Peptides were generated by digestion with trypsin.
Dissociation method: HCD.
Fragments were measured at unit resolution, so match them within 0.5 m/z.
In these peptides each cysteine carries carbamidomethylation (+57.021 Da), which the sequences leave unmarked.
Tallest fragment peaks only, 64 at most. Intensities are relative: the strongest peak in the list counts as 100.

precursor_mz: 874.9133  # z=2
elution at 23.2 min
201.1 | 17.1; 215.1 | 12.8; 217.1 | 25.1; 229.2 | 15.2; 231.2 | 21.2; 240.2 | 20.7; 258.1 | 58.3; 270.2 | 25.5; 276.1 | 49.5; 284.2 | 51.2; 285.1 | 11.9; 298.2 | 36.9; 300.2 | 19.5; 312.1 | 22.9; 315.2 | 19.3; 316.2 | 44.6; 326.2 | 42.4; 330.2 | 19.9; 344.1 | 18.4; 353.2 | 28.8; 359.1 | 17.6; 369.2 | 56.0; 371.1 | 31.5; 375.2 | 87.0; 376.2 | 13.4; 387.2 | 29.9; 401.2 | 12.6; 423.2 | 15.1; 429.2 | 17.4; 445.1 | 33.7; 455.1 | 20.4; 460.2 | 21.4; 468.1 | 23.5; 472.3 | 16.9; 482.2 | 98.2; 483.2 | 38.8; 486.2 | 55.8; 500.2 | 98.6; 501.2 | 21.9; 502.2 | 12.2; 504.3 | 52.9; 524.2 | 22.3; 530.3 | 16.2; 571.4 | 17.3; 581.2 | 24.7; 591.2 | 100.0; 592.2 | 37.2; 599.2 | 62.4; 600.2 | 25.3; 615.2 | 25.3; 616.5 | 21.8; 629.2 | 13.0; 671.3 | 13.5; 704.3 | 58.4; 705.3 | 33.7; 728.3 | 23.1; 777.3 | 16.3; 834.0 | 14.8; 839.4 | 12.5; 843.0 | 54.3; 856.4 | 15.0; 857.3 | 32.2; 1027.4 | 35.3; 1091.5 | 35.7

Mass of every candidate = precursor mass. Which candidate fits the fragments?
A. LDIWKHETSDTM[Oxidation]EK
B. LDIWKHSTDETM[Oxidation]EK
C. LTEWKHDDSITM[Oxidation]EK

Candidate C. b and y ions with a match: 5 for A, 5 for B and 8 for C.

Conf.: 99%
Labelled peaks: 215.1 is b2, 276.1 is y2, 316.2 is a3, 326.2 is b3-H2O, 344.1 is b3, 423.2 is y3, 524.2 is y4, 530.3 is b4, 777.3 is b6-H2O, 839.4 is y7, 1091.5 is y9